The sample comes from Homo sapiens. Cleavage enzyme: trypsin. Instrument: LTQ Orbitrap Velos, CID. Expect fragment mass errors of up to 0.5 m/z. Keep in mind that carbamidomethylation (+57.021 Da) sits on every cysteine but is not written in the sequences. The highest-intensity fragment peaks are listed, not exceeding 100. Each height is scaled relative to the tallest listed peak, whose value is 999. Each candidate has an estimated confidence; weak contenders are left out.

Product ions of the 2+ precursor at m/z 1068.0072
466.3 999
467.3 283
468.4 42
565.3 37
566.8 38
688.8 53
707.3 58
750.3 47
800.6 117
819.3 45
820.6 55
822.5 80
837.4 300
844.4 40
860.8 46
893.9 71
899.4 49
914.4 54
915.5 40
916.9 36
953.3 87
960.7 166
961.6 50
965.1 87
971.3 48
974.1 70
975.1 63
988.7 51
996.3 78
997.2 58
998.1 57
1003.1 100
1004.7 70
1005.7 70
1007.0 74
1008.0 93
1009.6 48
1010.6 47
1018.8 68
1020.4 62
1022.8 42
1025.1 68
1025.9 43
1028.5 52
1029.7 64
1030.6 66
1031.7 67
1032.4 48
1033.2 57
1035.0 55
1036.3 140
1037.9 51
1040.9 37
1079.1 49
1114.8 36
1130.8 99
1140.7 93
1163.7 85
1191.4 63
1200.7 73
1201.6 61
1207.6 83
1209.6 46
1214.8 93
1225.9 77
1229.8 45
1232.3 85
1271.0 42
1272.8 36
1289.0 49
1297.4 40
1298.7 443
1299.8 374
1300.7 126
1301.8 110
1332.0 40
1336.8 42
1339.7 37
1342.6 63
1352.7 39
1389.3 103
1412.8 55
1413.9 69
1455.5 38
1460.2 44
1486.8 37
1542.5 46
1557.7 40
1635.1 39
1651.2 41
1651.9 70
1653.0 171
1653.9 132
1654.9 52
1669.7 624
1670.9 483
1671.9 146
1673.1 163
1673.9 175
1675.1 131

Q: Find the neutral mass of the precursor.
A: In daltons, 2134.000, from (m/z − 1.00728) × 2.

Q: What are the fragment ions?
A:
| m/z | ion |
|---|---|
| 466.3 | y4 |
| 467.3 | y4 iso1 |
| 565.3 | y5 |
| 819.3 | b7-H2O |
| 837.4 | b7 |
| 914.4 | y8 |
| 915.5 | y8 iso1 |
| 1029.7 | y9 |
| 1130.8 | y10 |
| 1298.7 | y12 |
| 1299.8 | y12 iso1 |
| 1336.8 | b12 |
| 1412.8 | y13 |
| 1557.7 | y14-H2O |
| 1651.9 | b15-H2O |
| 1669.7 | b15 |
| 1670.9 | b15 iso1 |
| 1673.1 | y15 |
| 1673.9 | y15 iso1 |

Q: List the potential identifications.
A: GYELPYNPATDDYAVPPPR [99%]

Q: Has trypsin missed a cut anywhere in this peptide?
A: Zero missed sites.

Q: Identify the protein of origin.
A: Docking protein 1 (DOK1, Q99704), residues 397 to 415.

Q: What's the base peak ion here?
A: What appears at m/z 466.3 is y4, namely the last 4 residues (PPPR), charge 1+.

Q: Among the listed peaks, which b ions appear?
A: b7, b12 and b15.